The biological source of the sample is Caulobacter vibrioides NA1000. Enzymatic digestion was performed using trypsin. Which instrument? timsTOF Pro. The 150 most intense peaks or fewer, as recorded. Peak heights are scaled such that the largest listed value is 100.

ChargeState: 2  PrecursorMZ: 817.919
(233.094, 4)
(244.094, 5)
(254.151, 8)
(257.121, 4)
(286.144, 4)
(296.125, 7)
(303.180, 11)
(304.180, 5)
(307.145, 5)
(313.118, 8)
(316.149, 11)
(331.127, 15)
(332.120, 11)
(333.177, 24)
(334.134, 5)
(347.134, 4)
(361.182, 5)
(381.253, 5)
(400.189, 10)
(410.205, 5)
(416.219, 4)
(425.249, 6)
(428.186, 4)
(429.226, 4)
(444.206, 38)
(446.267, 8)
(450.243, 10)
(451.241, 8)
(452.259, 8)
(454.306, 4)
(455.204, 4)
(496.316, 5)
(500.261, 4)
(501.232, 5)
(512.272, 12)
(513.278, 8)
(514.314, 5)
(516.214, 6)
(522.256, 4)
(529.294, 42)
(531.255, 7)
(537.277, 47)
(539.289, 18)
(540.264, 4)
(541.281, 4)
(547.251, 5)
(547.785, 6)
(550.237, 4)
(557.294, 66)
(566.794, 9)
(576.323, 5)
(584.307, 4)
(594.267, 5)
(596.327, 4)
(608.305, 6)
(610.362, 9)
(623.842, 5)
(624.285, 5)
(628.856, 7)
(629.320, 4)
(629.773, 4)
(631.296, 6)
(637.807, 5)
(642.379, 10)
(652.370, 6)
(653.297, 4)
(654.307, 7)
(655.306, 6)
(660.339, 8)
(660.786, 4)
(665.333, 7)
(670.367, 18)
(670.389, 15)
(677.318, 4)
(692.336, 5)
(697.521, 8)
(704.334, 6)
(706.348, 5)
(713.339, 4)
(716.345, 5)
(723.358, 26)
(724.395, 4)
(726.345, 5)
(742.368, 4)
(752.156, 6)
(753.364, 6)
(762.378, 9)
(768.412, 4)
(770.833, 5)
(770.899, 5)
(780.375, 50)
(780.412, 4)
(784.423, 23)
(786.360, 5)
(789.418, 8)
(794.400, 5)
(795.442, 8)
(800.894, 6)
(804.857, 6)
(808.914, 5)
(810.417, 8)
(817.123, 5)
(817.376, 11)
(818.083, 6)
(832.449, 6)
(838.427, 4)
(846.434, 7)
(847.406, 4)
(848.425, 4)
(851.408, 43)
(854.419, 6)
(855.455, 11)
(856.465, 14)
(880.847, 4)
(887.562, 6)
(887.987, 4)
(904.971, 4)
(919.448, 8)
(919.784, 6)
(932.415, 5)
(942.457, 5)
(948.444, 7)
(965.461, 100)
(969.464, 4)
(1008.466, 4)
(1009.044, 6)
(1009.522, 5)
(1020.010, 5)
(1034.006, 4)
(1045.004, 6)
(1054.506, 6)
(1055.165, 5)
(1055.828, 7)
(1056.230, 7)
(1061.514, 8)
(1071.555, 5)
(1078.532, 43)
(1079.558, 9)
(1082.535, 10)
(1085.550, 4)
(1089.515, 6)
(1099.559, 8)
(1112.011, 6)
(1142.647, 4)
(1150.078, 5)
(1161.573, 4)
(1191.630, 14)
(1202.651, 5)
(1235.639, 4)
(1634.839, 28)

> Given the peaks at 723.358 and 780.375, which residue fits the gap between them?
The gap is 57.017, which matches glycine (G), residue mass 57.021.

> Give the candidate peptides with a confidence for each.
LSDQLINAGWSFQR
Confidence: 99%

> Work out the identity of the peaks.
int(DQ)	244.094
y2	303.180
b3	316.149
b4	444.206
y3	450.243
a5	529.294
y9-NH3++	531.255
y4	537.277
b5-H2O	539.289
b5-NH3	540.264
b5	557.294
y10++	596.327
a6	642.379
b6-H2O	652.370
y11++	660.339
b6	670.367
y5	723.358
y6-H2O	762.378
y6	780.375
b7	784.423
prec-H2O++	808.914
b8-NH3	838.427
y7	851.408
b8	855.455
y8-NH3	948.444
y8	965.461
y9-NH3	1061.514
y9	1078.532
y10	1191.630

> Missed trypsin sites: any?
There are none.

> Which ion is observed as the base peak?
At m/z 965.461: y8, corresponding to the last 8 residues (NAGWSFQR), charge 1+.